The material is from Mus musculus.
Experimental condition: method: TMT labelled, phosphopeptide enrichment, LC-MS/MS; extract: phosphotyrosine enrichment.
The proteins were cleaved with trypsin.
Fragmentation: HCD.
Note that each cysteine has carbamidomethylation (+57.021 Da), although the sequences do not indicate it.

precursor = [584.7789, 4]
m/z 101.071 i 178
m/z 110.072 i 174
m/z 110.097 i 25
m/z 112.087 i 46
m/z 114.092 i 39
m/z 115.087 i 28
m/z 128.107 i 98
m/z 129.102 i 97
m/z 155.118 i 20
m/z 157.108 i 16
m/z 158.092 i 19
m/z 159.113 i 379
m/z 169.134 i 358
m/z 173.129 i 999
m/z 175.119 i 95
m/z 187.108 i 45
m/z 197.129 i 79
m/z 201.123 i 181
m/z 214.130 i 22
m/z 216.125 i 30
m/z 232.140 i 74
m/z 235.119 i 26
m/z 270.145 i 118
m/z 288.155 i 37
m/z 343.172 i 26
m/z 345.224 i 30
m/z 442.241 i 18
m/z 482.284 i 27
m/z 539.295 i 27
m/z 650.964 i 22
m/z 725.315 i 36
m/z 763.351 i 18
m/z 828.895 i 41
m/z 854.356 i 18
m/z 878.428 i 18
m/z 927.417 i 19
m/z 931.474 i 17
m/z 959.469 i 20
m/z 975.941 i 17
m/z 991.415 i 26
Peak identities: 175.119 y1+ +R, 232.140 y2+ +G, 345.224 y3+ +L, 482.284 y4+ +H, 725.315 y5+ +Y[+79.9663], 854.356 y6+ +E, 991.415 y7+ +H, 201.123 b2+ +TV, 288.155 b3+ +S, 157.108 y1-H2O+, 158.092 y1-NH3+, 214.130 y2-H2O+, 270.145 b3-H2O+, 173.129 a2+, 159.113 internal VS-CO, 169.134 internal VP-CO, 187.108 internal VS, 197.129 internal VP, 235.119 internal PH, 343.172 internal EGR, 442.241 internal VEGR, 539.295 internal PVEGR, 110.072 imm. H, 112.087 imm. R-NH3
Assignment: TVSVPVEGRPHGEHEY[+79.9663]HLGR
Confidence: highly likely
PTMs: phosphorylation on Y16 | Elemental formula: C98H151N32O33P | Backbone bonds with an ion: 9 of 19 | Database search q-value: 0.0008 | Measured neutral mass: 2335.086 Da | Order not shown by the fragments: T1-V2, V4-E13